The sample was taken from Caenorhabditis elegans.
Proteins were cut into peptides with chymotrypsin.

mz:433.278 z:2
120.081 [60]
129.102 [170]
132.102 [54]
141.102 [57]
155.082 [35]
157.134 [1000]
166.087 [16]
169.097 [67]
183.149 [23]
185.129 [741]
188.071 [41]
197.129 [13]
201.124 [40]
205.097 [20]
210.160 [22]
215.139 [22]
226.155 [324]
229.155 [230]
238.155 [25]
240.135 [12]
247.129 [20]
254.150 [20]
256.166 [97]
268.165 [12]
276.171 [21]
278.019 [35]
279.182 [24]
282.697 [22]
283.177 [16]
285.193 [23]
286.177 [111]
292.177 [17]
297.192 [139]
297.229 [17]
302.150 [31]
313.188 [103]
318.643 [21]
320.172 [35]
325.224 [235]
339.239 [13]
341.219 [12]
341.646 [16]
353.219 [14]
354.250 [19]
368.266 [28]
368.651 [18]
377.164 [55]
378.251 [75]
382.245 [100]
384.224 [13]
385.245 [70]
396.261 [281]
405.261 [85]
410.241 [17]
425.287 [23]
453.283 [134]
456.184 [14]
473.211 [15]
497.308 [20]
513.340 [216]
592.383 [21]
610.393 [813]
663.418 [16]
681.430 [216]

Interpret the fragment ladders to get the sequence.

The precursor at m/z 433.278, charge 2+, has a neutral mass of 864.541 Da.

For the y series, read from the C-terminus and start from water plus a proton (19.018):
y1 132.102: +113.084 = L/I
y2 229.155: +97.053 = P
y3 286.177: +57.022 = G
y4 385.245: +99.068 = V
y5 513.340: +128.095 = K
y6 610.393: +97.053 = P
y7 681.430: +71.037 = A
Final y -> MH+: 184.12 = a gap consistent with A + L/I

The b series goes from the N-terminus, and its starting value is a proton (1.007):
b2 185.129: +184.122 = a gap consistent with A + L/I
b3 256.166: +71.037 = A
b4 353.219: +97.053 = P

These singly charged ions give only part of the sequence: <gap 184.122>APKVGPL. L is written for L/I.

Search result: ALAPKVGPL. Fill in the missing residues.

AL weighs 184.121, for the gap of 184.122.
Its calculated mass is 864.543 Da, and the precursor gives 864.541.

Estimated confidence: confident
Annotation: 157.134 a2, 610.393 y6, 185.129 b2, 226.155 int PK, 396.261 int APKV, 325.224 a4, 229.155 y2, 513.340 y5, 681.430 y7, 297.192 int APK, 286.177 y3, 382.245 int PKVG, 256.166 b3, 385.245 y4, 169.097 int AP, 141.102 int AP-CO, 132.102 y1, 155.082 int GP, 238.155 b3-H2O, 285.193 int KVG, 254.150 int VGP, 353.219 b4, 341.219 y7^2+, 268.165 y3-H2O